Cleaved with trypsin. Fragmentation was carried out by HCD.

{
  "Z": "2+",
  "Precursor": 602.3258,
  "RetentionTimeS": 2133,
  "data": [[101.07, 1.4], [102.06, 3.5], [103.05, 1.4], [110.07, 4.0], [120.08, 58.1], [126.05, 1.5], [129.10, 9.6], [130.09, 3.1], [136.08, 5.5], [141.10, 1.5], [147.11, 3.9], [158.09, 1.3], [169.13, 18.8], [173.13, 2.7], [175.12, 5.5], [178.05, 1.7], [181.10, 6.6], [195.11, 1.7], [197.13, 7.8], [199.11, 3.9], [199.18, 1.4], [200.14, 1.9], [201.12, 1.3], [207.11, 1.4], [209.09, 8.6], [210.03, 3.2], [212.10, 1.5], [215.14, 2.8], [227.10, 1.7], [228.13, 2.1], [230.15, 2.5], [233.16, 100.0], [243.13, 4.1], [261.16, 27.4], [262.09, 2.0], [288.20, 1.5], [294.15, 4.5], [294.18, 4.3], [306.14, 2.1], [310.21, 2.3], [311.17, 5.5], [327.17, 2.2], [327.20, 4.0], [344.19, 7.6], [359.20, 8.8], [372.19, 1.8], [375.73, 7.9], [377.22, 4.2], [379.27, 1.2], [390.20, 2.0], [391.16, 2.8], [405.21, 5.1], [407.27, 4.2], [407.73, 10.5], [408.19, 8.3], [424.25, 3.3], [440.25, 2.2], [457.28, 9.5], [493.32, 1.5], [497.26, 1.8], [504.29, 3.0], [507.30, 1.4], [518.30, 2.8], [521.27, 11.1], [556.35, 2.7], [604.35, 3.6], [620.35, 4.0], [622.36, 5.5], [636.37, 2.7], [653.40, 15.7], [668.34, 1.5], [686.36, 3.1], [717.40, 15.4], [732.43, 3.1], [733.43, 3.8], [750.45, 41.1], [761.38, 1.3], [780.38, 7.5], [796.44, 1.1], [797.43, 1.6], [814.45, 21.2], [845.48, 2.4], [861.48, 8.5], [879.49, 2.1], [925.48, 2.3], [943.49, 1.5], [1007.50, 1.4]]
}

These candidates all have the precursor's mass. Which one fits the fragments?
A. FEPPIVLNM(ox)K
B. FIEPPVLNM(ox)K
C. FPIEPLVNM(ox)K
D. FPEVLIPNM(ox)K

Final answer: B, FIEPPVLNM(ox)K. Matched b and y ions: 6 for A, 12 for B, 6 for C and 3 for D.

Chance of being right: 99%
Interpreted peaks: a2 233.16; immonium F 120.08; y7-CH4SO 750.45; b2 261.16; y7 814.45; y6-CH4SO 653.40; y6 717.40; y4 521.27; y7^2 407.73; y1-H2O 129.10; y4-CH4SO 457.28; y6^2 359.20; EP-H2O internal 209.09; y3 408.19; y7-CH4SO^2 375.73; y3-CH4SO 344.19; y2 294.15; PPV internal 294.18; PPVL internal 407.27; IE internal 243.13; y5 620.35; y6-CH4SO^2 327.20; EP-CO internal 199.11; y1 147.11; immonium E 102.06; y1-NH3 130.09; y3-NH3 391.16; IE-CO internal 215.14; y5-CH4SO 556.35; y2-CH4SO 230.15; y8-H2O 925.48; PVL internal 310.21; LN internal 228.13; y8-CH4SO 879.49; NM(ox) internal 262.09; b3 390.20; LN-CO internal 200.14; b3-H2O 372.19; PP internal 195.11; EP internal 227.10; y7-NH3 797.43; PPVLNM(ox) internal 668.34; y8 943.49
Likely also present: PVNLPGEHGQR (2+, m/z 602.32): y1 175.12; b2 197.13; b3 311.17; b4 424.25; y4 497.26; y7 780.38; y9 1007.50